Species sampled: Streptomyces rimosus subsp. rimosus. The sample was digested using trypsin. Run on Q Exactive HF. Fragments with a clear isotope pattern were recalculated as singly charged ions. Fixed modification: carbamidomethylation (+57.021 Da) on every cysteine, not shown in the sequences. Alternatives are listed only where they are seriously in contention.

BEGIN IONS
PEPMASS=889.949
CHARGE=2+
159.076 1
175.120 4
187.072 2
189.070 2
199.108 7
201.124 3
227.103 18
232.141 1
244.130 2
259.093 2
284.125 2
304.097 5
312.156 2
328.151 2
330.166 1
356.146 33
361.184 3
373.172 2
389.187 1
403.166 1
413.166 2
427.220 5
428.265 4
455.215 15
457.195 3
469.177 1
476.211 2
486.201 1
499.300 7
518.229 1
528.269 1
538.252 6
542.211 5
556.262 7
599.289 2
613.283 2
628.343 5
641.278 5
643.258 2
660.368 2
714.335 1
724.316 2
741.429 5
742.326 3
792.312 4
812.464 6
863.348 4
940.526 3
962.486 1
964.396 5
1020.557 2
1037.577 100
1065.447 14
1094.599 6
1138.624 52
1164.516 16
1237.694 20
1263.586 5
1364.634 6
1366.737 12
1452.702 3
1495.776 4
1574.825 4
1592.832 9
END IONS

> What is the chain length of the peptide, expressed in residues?
17 residues long.

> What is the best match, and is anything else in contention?
  GEPEEVTPQALEAGPVR: 0.99

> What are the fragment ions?
mz,ion
159.076,a2
175.120,y1
187.072,b2
199.108,TP internal
201.124,VT internal
227.103,EP internal
259.093,EE internal
284.125,b3
312.156,EVT-H2O internal
330.166,EVT internal
356.146,EPE internal
413.166,b4
427.220,EVTP internal
428.265,y4
455.215,PEEV internal
499.300,y5
542.211,b5
556.262,PEEVT internal
613.283,a6
628.343,y6
641.278,b6
714.335,a7
724.316,b7-H2O
741.429,y7
742.326,b7
812.464,y8
940.526,y9
1020.557,y10-NH3
1037.577,y10
1138.624,y11
1237.694,y12
1263.586,b12-NH3
1366.737,y13
1495.776,y14
1574.825,y15-H2O
1592.832,y15